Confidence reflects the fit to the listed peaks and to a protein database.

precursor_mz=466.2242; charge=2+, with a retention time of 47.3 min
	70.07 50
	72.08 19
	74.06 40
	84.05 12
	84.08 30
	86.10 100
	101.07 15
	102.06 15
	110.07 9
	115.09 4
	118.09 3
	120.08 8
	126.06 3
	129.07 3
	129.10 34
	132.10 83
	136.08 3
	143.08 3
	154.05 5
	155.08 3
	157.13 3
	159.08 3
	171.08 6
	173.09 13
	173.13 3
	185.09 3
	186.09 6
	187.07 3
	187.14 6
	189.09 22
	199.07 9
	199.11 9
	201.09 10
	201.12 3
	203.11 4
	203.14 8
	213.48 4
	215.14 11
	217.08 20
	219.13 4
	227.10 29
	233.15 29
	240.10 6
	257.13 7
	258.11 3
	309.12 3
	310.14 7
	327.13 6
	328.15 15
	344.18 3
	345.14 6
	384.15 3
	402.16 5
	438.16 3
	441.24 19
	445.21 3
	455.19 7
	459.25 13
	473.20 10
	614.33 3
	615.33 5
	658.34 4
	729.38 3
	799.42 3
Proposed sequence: SEQGAPETL (0.99)
Modified residues: none
Elemental formula: C38H62N10O17
Calculated monoisotopic mass: 930.4294 Da
Cleavages seen: 6 of 8
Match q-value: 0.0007
Neutral mass: 930.434 Da
Stretches of unproven order: S1-E2, P6-E7
Assignments:
	70.07 50 imm. P
	72.08 19 ?
	74.06 40 imm. T
	84.05 12 imm. E-18
	84.08 30 ?
	86.10 100 imm. L/I
	101.07 15 imm. Q
	102.06 15 imm. E
	110.07 9 ?
	115.09 4 ?
	118.09 3 ?
	120.08 8 ?
	126.06 3 ?
	129.07 3 GA internal
	129.10 34 ?
	132.10 83 y_1
	136.08 3 ?
	143.08 3 ?
	154.05 5 ?
	155.08 3 ?
	157.13 3 ?
	159.08 3 ?
	171.08 6 ?
	173.09 13 ?
	173.13 3 ?
	185.09 3 ?
	186.09 6 QG internal
	187.07 3 ?
	187.14 6 ?
	189.09 22 a_2
	199.07 9 b_2-18
	199.11 9 PE-28 internal
	201.09 10 ?
	201.12 3 ?
	203.11 4 ?
	203.14 8 ?
	213.48 4 ?
	215.14 11 y_2-18
	217.08 20 b_2
	219.13 4 ?
	227.10 29 PE internal
	233.15 29 y_2
	240.10 6 EQ-18 internal
	257.13 7 QGA internal
	258.11 3 EQ internal
	309.12 3 ?
	310.14 7 PET-18 internal
	327.13 6 b_3-18
	328.15 15 PET internal
	344.18 3 y_3-18
	345.14 6 b_3
	384.15 3 b_4-18
	402.16 5 b_4
	438.16 3 ?
	441.24 19 y_4-18
	445.21 3 a_5
	455.19 7 b_5-18
	459.25 13 y_4
	473.20 10 b_5
	614.33 3 ?
	615.33 5 ?
	658.34 4 ?
	729.38 3 ?
	799.42 3 ?

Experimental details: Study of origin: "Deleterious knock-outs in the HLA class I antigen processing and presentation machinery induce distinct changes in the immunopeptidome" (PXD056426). Sample from Homo sapiens. Experimental condition: strain: HAP1; material: cultured cells; extract: HLA class I immunopeptides (W6/32 immunoprecipitation). Digestion: none; peptides measured without protease treatment. Measured on Q Exactive HF (HCD).